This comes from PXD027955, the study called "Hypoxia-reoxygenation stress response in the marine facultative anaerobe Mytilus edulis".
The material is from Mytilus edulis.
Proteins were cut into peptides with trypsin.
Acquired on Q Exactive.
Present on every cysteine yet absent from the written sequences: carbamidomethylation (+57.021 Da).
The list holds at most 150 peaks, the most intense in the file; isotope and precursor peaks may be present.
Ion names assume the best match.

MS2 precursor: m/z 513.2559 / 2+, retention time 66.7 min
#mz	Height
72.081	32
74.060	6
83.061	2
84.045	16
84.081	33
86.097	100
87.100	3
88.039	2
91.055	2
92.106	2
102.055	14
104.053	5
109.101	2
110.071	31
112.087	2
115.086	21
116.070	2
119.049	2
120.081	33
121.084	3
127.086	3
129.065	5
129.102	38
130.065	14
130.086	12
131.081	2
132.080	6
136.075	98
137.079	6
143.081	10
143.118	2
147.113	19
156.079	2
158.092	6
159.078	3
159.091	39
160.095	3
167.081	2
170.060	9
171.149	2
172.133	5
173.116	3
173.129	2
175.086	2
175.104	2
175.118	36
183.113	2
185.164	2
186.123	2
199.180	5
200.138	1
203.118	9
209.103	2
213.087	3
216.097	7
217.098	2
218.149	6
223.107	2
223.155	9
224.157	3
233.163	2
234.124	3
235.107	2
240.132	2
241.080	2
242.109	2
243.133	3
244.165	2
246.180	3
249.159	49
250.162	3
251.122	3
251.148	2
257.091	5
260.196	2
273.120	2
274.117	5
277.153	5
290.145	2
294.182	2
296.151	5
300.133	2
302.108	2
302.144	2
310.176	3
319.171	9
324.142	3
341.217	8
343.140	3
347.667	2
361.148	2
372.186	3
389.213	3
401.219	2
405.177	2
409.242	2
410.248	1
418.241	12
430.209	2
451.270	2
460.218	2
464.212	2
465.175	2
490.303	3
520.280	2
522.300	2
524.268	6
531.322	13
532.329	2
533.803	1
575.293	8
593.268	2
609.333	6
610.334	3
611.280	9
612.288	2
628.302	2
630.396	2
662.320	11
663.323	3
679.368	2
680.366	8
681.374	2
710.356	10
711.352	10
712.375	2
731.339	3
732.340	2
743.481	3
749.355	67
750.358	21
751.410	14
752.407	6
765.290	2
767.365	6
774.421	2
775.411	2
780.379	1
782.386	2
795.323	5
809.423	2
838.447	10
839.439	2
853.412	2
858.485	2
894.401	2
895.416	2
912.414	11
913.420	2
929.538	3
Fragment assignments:
m/z 175.118: y1
m/z 290.145: y2
m/z 389.213: y3
m/z 575.293: y4
m/z 662.320: y5
m/z 749.355: y6
m/z 912.414: y7
m/z 277.153: b2
m/z 158.092: y1-NH3
m/z 273.120: y2-NH3
m/z 372.186: y3-NH3
m/z 731.339: y6-H2O
m/z 894.401: y7-H2O
m/z 249.159: a2
m/z 274.117: internal-SW
m/z 343.140: internal-SSW-H2O
m/z 361.148: internal-SSW
m/z 460.218: internal-SSWV
m/z 72.081: Imm-V
m/z 86.097: Imm-L/I
m/z 88.039: Imm-D
m/z 112.087: Imm-R-NH3
m/z 136.075: Imm-Y
m/z 159.091: Imm-W
m/z 87.100: Imm-L/I M+1
m/z 137.079: Imm-Y M+1
m/z 160.095: Imm-W M+1
m/z 250.162: a2 M+1
m/z 663.323: y5 M+1
m/z 732.340: y6-H2O M+1
m/z 750.358: y6 M+1
m/z 913.420: y7 M+1
Best match: LYSSWVDR
Reliability: almost certain
Alternatives: none in contention
Chemical formula: C47H68N12O14; Monoisotopic mass: 1024.4978 Da; Matched intensity: 46%; Bond coverage: 7 of 7; Source protein: PIK3AP1 (MEDL_35201, A0A8S3SNU5); Position in protein: 494-501; Taxon: Mytilus edulis